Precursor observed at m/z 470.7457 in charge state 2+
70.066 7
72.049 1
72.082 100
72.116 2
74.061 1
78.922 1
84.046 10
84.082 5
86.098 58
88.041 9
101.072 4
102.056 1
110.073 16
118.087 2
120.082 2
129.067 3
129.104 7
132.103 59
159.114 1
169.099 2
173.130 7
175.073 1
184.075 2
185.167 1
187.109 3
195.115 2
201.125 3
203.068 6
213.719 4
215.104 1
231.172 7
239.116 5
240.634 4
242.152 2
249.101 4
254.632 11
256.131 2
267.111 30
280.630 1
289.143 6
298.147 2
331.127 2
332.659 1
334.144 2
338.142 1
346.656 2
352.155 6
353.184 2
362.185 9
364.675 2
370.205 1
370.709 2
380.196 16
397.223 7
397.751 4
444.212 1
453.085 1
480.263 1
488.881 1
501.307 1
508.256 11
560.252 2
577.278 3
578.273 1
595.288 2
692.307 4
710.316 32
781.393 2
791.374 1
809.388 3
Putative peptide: HEIQSDVL
Confidence: 0.99
Modifications: none
Bonds covered: 6 of 7
Protein match: DNA-directed RNA polymerase II subunit RPB3 (POLR2C, P19387)
Position in protein: 265-272
Measured neutral mass: 939.477 Da
Order not fixed by the main ion series: H1-E2
Assigned peaks: {"72.082": "imm. V", "84.046": "imm. E-H2O", "86.098": "imm. L/I", "88.041": "imm. D", "101.072": "imm. Q", "102.056": "imm. E", "110.073": "imm. H", "132.103": "y1", "175.073": "int. SD-CO", "187.109": "int. DV-CO", "203.068": "int. SD", "215.104": "int. DV", "231.172": "y2", "239.116": "a2", "242.152": "int. IQ", "249.101": "b2-H2O", "254.632": "b4++", "267.111": "b2", "289.143": "b5-H2O++", "298.147": "b5++", "331.127": "int. QSD", "346.656": "b6-H2O++", "362.185": "b3-H2O", "380.196": "b3", "444.212": "int. IQSD", "480.263": "a4", "508.256": "b4", "577.278": "b5-H2O", "578.273": "b5-H2O M+1", "595.288": "b5", "692.307": "b6-H2O", "710.316": "b6", "781.393": "a7", "791.374": "b7-H2O", "809.388": "b7"}

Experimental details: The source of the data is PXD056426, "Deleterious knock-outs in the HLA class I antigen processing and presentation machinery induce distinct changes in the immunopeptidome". The sample originates from Homo sapiens. These are peptides measured without any protease digest. Acquired on Q Exactive HF with HCD.